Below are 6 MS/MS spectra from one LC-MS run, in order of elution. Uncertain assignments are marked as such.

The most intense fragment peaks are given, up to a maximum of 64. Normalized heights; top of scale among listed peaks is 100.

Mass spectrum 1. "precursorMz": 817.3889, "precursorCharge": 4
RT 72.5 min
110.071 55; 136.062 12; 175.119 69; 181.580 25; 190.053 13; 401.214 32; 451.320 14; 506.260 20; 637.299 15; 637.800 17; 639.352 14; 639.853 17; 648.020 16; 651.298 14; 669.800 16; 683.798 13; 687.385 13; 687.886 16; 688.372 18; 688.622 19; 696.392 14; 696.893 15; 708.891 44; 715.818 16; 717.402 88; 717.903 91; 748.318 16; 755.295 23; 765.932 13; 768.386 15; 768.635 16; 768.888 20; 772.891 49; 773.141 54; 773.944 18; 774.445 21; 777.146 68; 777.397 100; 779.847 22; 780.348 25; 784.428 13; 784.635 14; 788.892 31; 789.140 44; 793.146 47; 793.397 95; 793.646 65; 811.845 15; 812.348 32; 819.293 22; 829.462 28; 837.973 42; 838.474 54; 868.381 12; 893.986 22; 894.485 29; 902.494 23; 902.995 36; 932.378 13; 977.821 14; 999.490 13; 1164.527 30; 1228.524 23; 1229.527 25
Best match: [+42.0106]-M[+15.9949]DDQRDLIS[+79.9663]NHEQLPILGNRPREPER, probable, 90%
PTMs: acetylation on the N-terminus, oxidation on M1 and phosphorylation on S9
Monoisotopic mass: 3265.5299 Da
Cleavages seen: 10 of 25
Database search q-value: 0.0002
Observed mass: 3265.526 Da
Matched peaks:
110.071 55 [immonium H]; 136.062 12 [?]; 175.119 69 [y1]; 181.580 25 [?]; 190.053 13 [b1]; 401.214 32 [y3]; 451.320 14 [?]; 506.260 20 [?]; 637.299 15 [?]; 637.800 17 [?]; 639.352 14 [?]; 639.853 17 [?]; 648.020 16 [?]; 651.298 14 [?]; 669.800 16 [?]; 683.798 13 [?]; 687.385 13 [?]; 687.886 16 [?]; 688.372 18 [?]; 688.622 19 [?]; 696.392 14 [?]; 696.893 15 [?]; 708.891 44 [y12-NH3 2+]; 715.818 16 [?]; 717.402 88 [y12 2+]; 717.903 91 [y12 2+ iso1]; 748.318 16 [?]; 755.295 23 [b6-CH4SO]; 765.932 13 [?]; 768.386 15 [?]; 768.635 16 [?]; 768.888 20 [?]; 772.891 49 [?]; 773.141 54 [?]; 773.944 18 [y13 2+]; 774.445 21 [y13 2+ iso1]; 777.146 68 [?]; 777.397 100 [?]; 779.847 22 [?]; 780.348 25 [?]; 784.428 13 [?]; 784.635 14 [?]; 788.892 31 [?]; 789.140 44 [?]; 793.146 47 [?]; 793.397 95 [?]; 793.646 65 [?]; 811.845 15 [b13-H3PO4 2+]; 812.348 32 [?]; 819.293 22 [b6]; 829.462 28 [y14-NH3 2+]; 837.973 42 [y14 2+]; 838.474 54 [y14 2+ iso1]; 868.381 12 [b14-H3PO4 2+]; 893.986 22 [y15-NH3 2+]; 894.485 29 [y15-NH3 2+ iso1]; 902.494 23 [y15 2+]; 902.995 36 [y15 2+ iso1]; 932.378 13 [b7]; 977.821 14 [?]; 999.490 13 [?]; 1164.527 30 [b19 2+]; 1228.524 23 [b10-H3PO4]; 1229.527 25 [b10-H3PO4 iso1]

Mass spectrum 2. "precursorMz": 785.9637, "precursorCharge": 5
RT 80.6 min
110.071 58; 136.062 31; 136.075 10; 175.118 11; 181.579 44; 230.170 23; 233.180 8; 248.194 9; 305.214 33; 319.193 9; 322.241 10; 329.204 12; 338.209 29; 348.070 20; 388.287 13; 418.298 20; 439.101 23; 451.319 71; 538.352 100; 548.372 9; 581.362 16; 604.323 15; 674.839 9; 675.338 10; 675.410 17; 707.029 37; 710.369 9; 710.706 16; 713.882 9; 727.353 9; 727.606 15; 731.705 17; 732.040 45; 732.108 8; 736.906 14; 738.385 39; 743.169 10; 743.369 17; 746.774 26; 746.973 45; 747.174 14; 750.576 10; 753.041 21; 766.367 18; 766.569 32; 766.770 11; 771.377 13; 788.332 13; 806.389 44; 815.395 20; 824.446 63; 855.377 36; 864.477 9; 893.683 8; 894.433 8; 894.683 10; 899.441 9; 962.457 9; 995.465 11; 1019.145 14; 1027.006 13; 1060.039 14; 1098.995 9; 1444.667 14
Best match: [+304.2071]-LYQDTRGS[+79.9663]YGS[+79.9663]DPEEEEYRQQLAAHSK[+304.2071], possible, 40%; else [+304.2071]-LYQDTRGS[+79.9663]Y[+79.9663]GSDPEEEEYRQQLAAHSK[+304.2071], unlikely, 20%; else [+304.2071]-LYQDT[+79.9663]RGSYGS[+79.9663]DPEEEEYRQQLAAHSK[+304.2071], unlikely, 15%; else [+304.2071]-LYQDT[+79.9663]RGSY[+79.9663]GSDPEEEEYRQQLAAHSK[+304.2071], unlikely, 10%
Observed mass: 3924.782 Da
Matched peaks for the first candidate:
110.071 58 [immonium H]; 136.062 31 [?]; 136.075 10 [immonium Y]; 175.118 11 [?]; 181.579 44 [?]; 230.170 23 [?]; 233.180 8 [?]; 248.194 9 [?]; 305.214 33 [tag ion]; 319.193 9 [?]; 322.241 10 [?]; 329.204 12 [y3-H2O 2+]; 338.209 29 [y3 2+]; 348.070 20 [?]; 388.287 13 [?]; 418.298 20 [b1]; 439.101 23 [?]; 451.319 71 [y1]; 538.352 100 [y2]; 548.372 9 [?]; 581.362 16 [b2]; 604.323 15 [b8-H3PO4 2+]; 674.839 9 [?]; 675.338 10 [?]; 675.410 17 [y3]; 707.029 37 [y15 3+]; 710.369 9 [?]; 710.706 16 [?]; 713.882 9 [?]; 727.353 9 [?]; 727.606 15 [?]; 731.705 17 [?]; 732.040 45 [?]; 732.108 8 [?]; 736.906 14 [?]; 738.385 39 [?]; 743.169 10 [?]; 743.369 17 [?]; 746.774 26 [?]; 746.973 45 [?]; 747.174 14 [?]; 750.576 10 [?]; 753.041 21 [?]; 766.367 18 [parent-H3PO4 5+]; 766.569 32 [parent-H3PO4 5+ iso1]; 766.770 11 [parent-H3PO4 5+ iso2]; 771.377 13 [?]; 788.332 13 [?]; 806.389 44 [?]; 815.395 20 [?]; 824.446 63 [b4]; 855.377 36 [b12-H3PO4 2+]; 864.477 9 [?]; 893.683 8 [?]; 894.433 8 [?]; 894.683 10 [?]; 899.441 9 [?]; 962.457 9 [?]; 995.465 11 [?]; 1019.145 14 [?]; 1027.006 13 [?]; 1060.039 14 [y15 2+]; 1098.995 9 [?]; 1444.667 14 [?]

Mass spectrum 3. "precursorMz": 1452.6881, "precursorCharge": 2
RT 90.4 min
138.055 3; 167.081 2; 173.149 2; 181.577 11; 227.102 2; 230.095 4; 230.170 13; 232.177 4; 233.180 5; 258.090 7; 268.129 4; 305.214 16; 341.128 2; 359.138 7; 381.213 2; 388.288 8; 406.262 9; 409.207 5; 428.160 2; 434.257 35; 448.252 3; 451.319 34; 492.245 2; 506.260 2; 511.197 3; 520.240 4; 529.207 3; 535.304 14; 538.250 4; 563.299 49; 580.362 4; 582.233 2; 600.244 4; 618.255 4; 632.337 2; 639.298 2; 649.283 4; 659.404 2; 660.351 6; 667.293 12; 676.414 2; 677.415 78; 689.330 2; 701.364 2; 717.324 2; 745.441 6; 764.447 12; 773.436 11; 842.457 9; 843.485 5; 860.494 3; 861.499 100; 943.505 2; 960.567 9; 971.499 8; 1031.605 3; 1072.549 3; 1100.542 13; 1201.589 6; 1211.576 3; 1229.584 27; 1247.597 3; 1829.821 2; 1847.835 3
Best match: [+304.2071]-EEPLS[+79.9663]EEEPC[+57.0215]TSTAVPSPEK[+304.2071], likely, 65%; else [+304.2071]-EEPLSEEEPC[+57.0215]TS[+79.9663]TAVPSPEK[+304.2071], unlikely, 15%; else [+304.2071]-EEPLSEEEPC[+57.0215]T[+79.9663]STAVPSPEK[+304.2071], unlikely, 10%; else [+304.2071]-EEPLSEEEPC[+57.0215]TST[+79.9663]AVPSPEK[+304.2071], unlikely, 5%
Observed mass: 2903.362 Da
Matched peaks for the first candidate:
138.055 3 [?]; 167.081 2 [?]; 173.149 2 [?]; 181.577 11 [?]; 227.102 2 [internal EP]; 230.095 4 [internal PC[+57.0215]-CO]; 230.170 13 [?]; 232.177 4 [?]; 233.180 5 [?]; 258.090 7 [internal PC[+57.0215]]; 268.129 4 [?]; 305.214 16 [tag ion]; 341.128 2 [internal PC[+57.0215]T-H2O]; 359.138 7 [internal PC[+57.0215]T]; 381.213 2 [internal VPSP]; 388.288 8 [?]; 406.262 9 [a1]; 409.207 5 [?]; 428.160 2 [?]; 434.257 35 [b1]; 448.252 3 [?]; 451.319 34 [y1]; 492.245 2 [?]; 506.260 2 [?]; 511.197 3 [?]; 520.240 4 [?]; 529.207 3 [?]; 535.304 14 [a2]; 538.250 4 [?]; 563.299 49 [b2]; 580.362 4 [y2]; 582.233 2 [?]; 600.244 4 [?]; 618.255 4 [internal PC[+57.0215]TSTA]; 632.337 2 [?]; 639.298 2 [?]; 649.283 4 [?]; 659.404 2 [y3-H2O]; 660.351 6 [b3]; 667.293 12 [?]; 676.414 2 [?]; 677.415 78 [y3]; 689.330 2 [?]; 701.364 2 [?]; 717.324 2 [?]; 745.441 6 [a4]; 764.447 12 [y4]; 773.436 11 [b4]; 842.457 9 [b5-H3PO4]; 843.485 5 [y5-H2O]; 860.494 3 [?]; 861.499 100 [y5]; 943.505 2 [?]; 960.567 9 [y6]; 971.499 8 [b6-H3PO4]; 1031.605 3 [y7]; 1072.549 3 [?]; 1100.542 13 [b7-H3PO4]; 1201.589 6 [?]; 1211.576 3 [?]; 1229.584 27 [b8-H3PO4]; 1247.597 3 [?]; 1829.821 2 [?]; 1847.835 3 [?]

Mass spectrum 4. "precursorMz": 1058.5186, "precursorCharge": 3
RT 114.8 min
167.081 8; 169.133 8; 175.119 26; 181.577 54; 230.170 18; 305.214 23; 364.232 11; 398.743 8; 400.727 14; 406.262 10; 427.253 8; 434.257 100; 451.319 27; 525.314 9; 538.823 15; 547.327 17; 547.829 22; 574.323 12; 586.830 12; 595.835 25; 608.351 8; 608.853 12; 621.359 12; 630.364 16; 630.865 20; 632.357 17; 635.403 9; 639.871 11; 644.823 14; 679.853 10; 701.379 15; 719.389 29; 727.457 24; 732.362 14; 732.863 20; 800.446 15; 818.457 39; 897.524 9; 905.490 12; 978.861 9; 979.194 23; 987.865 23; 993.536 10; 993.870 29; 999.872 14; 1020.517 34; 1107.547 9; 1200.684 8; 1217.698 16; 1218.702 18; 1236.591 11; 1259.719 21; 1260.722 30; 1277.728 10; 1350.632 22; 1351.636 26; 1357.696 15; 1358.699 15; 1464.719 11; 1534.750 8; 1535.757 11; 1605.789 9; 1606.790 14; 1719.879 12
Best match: [+304.2071]-EPTSVSDSENIAAIPS[+79.9663]PVTS[+79.9663]PVLSRR, confident, 98%
PTMs: a TMTpro tag on the N-terminus, phosphorylation on S16 and phosphorylation on S20
Monoisotopic mass: 3172.5379 Da
Cleavages seen: 13 of 25
Observed mass: 3172.534 Da
Matched peaks:
167.081 8 [?]; 169.133 8 [?]; 175.119 26 [y1]; 181.577 54 [?]; 230.170 18 [?]; 305.214 23 [tag ion]; 364.232 11 [y6 2+]; 398.743 8 [y7-H3PO4 2+]; 400.727 14 [?]; 406.262 10 [a1]; 427.253 8 [?]; 434.257 100 [b1]; 451.319 27 [?]; 525.314 9 [?]; 538.823 15 [?]; 547.327 17 [y10-H3PO4 2+]; 547.829 22 [y10-H3PO4 2+ iso1]; 574.323 12 [?]; 586.830 12 [?]; 595.835 25 [?]; 608.351 8 [?]; 608.853 12 [?]; 621.359 12 [?]; 630.364 16 [?]; 630.865 20 [?]; 632.357 17 [b3]; 635.403 9 [?]; 639.871 11 [?]; 644.823 14 [?]; 679.853 10 [?]; 701.379 15 [b4-H2O]; 719.389 29 [b4]; 727.457 24 [y6]; 732.362 14 [?]; 732.863 20 [?]; 800.446 15 [b5-H2O]; 818.457 39 [b5]; 897.524 9 [y8-H3PO4]; 905.490 12 [b6]; 978.861 9 [?]; 979.194 23 [?]; 987.865 23 [?]; 993.536 10 [?]; 993.870 29 [?]; 999.872 14 [?]; 1020.517 34 [b7]; 1107.547 9 [b8]; 1200.684 8 [?]; 1217.698 16 [?]; 1218.702 18 [?]; 1236.591 11 [b9]; 1259.719 21 [?]; 1260.722 30 [?]; 1277.728 10 [?]; 1350.632 22 [b10]; 1351.636 26 [b10 iso1]; 1357.696 15 [y12-H3PO4]; 1358.699 15 [y12-H3PO4 iso1]; 1464.719 11 [?]; 1534.750 8 [b12]; 1535.757 11 [b12 iso1]; 1605.789 9 [b13]; 1606.790 14 [b13 iso1]; 1719.879 12 [?]

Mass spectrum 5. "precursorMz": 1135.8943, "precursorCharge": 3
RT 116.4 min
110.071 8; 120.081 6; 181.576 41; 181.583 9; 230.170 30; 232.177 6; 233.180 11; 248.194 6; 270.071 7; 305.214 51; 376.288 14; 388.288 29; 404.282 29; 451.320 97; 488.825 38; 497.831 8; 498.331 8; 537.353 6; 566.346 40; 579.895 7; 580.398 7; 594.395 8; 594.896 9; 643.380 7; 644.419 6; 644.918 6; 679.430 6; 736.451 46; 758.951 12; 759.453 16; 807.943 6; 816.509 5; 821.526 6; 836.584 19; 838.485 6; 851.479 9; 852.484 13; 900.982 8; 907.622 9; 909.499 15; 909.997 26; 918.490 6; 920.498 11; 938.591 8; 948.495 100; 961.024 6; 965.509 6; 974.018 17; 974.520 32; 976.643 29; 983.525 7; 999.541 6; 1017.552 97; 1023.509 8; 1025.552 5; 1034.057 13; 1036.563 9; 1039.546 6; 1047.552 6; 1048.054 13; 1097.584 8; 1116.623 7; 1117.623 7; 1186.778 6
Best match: [+304.2071]-VK[+304.2071]AS[+79.9663]PITNDGEDEFVPS[+79.9663]DGLDK[+304.2071], confident, 99%
PTMs: a TMTpro tag on the N-terminus, a TMTpro tag on K2, phosphorylation on S4, phosphorylation on S17 and a TMTpro tag on K22
Monoisotopic mass: 3404.6612 Da
Cleavages seen: 9 of 21
Observed mass: 3404.661 Da
Matched peaks:
110.071 8 [?]; 120.081 6 [immonium F]; 181.576 41 [?]; 181.583 9 [?]; 230.170 30 [?]; 232.177 6 [?]; 233.180 11 [?]; 248.194 6 [?]; 270.071 7 [?]; 305.214 51 [tag ion]; 376.288 14 [a1]; 388.288 29 [?]; 404.282 29 [b1]; 451.320 97 [y1]; 488.825 38 [b4-H3PO4 2+]; 497.831 8 [?]; 498.331 8 [?]; 537.353 6 [b5-H3PO4 2+]; 566.346 40 [y2]; 579.895 7 [?]; 580.398 7 [?]; 594.395 8 [?]; 594.896 9 [?]; 643.380 7 [?]; 644.419 6 [b7-H3PO4 2+]; 644.918 6 [b7-H3PO4 2+ iso1]; 679.430 6 [y3]; 736.451 46 [y4]; 758.951 12 [b9-H3PO4 2+]; 759.453 16 [b9-H3PO4 2+ iso1]; 807.943 6 [b9 2+]; 816.509 5 [?]; 821.526 6 [?]; 836.584 19 [b2]; 838.485 6 [?]; 851.479 9 [y5]; 852.484 13 [?]; 900.982 8 [?]; 907.622 9 [b3]; 909.499 15 [b12-H3PO4 2+]; 909.997 26 [b12-H3PO4 2+ iso1]; 918.490 6 [?]; 920.498 11 [y6-H3PO4]; 938.591 8 [?]; 948.495 100 [?]; 961.024 6 [?]; 965.509 6 [?]; 974.018 17 [b13-H3PO4 2+]; 974.520 32 [b13-H3PO4 2+ iso1]; 976.643 29 [b4-H3PO4]; 983.525 7 [?]; 999.541 6 [?]; 1017.552 97 [y7-H3PO4]; 1023.509 8 [?]; 1025.552 5 [?]; 1034.057 13 [?]; 1036.563 9 [?]; 1039.546 6 [?]; 1047.552 6 [b14-H3PO4 2+]; 1048.054 13 [b14-H3PO4 2+ iso1]; 1097.584 8 [?]; 1116.623 7 [y8-H3PO4]; 1117.623 7 [y8-H3PO4 iso1]; 1186.778 6 [b6-H3PO4]

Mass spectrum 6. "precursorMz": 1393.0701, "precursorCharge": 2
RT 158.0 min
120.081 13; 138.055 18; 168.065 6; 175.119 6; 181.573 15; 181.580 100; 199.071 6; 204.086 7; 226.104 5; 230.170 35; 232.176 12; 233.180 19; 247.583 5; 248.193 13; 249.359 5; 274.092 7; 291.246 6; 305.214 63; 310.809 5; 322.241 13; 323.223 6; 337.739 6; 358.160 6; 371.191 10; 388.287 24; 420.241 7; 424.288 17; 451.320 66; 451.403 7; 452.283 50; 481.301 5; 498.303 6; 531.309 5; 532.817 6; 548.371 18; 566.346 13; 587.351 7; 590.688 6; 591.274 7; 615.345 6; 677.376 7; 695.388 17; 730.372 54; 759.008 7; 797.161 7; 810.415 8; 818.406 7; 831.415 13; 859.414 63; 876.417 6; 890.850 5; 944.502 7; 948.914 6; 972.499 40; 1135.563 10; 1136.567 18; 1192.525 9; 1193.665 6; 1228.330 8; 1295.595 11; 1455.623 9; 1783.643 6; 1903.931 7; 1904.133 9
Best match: [+304.2071]-FYDEIYFDS[+79.9663]DS[+79.9663]EDEDK[+304.2071], probable, 95%
PTMs: a TMTpro tag on the N-terminus, phosphorylation on S9, phosphorylation on S11 and a TMTpro tag on K16
Monoisotopic mass: 2784.1266 Da
Cleavages seen: 10 of 15
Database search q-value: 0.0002
Observed mass: 2784.126 Da
Matched peaks:
120.081 13 [immonium F]; 138.055 18 [?]; 168.065 6 [?]; 175.119 6 [?]; 181.573 15 [?]; 181.580 100 [?]; 199.071 6 [?]; 204.086 7 [?]; 226.104 5 [?]; 230.170 35 [?]; 232.176 12 [?]; 233.180 19 [?]; 247.583 5 [?]; 248.193 13 [?]; 249.359 5 [?]; 274.092 7 [?]; 291.246 6 [?]; 305.214 63 [tag ion]; 310.809 5 [?]; 322.241 13 [?]; 323.223 6 [?]; 337.739 6 [?]; 358.160 6 [internal DEI]; 371.191 10 [?]; 388.287 24 [?]; 420.241 7 [?]; 424.288 17 [a1]; 451.320 66 [y1]; 451.403 7 [?]; 452.283 50 [b1]; 481.301 5 [?]; 498.303 6 [?]; 531.309 5 [?]; 532.817 6 [?]; 548.371 18 [?]; 566.346 13 [y2]; 587.351 7 [a2]; 590.688 6 [?]; 591.274 7 [?]; 615.345 6 [b2]; 677.376 7 [y3-H2O]; 695.388 17 [y3]; 730.372 54 [b3]; 759.008 7 [?]; 797.161 7 [?]; 810.415 8 [y4]; 818.406 7 [?]; 831.415 13 [a4]; 859.414 63 [b4]; 876.417 6 [?]; 890.850 5 [?]; 944.502 7 [a5]; 948.914 6 [?]; 972.499 40 [b5]; 1135.563 10 [b6]; 1136.567 18 [?]; 1192.525 9 [?]; 1193.665 6 [?]; 1228.330 8 [?]; 1295.595 11 [?]; 1455.623 9 [?]; 1783.643 6 [?]; 1903.931 7 [?]; 1904.133 9 [?]

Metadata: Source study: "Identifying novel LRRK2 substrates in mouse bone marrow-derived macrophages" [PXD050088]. The specimen is from Mus musculus. Experimental condition: material: bone marrow-derived macrophages. Protein digestion was performed with trypsin. Mass spectrometer Orbitrap Eclipse, fragmentation HCD.